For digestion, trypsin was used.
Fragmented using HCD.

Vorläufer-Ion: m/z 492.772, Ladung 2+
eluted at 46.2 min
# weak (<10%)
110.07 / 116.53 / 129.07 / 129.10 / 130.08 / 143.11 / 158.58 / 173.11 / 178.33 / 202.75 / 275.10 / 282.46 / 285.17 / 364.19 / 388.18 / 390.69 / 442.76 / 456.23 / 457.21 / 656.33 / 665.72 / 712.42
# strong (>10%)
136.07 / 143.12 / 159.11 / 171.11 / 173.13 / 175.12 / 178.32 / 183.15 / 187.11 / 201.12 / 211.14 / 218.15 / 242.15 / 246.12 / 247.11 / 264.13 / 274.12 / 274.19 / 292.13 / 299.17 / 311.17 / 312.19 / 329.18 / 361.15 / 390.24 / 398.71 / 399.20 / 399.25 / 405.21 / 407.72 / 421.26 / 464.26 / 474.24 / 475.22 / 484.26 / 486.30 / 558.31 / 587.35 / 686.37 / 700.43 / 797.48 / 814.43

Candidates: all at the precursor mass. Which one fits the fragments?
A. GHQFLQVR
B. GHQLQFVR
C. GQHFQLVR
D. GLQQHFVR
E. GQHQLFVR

Option D.

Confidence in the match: secure
Ions assigned: 110.07 imm. H | 143.12 a2 | 171.11 b2 | 175.12 y1 | 274.19 y2 | 299.17 b3 | 399.20 y6-NH3++ | 407.72 y6++ | 421.26 y3 | 464.26 y7++ | 484.26 precursor-NH3++ | 558.31 y4 | 686.37 y5 | 814.43 y6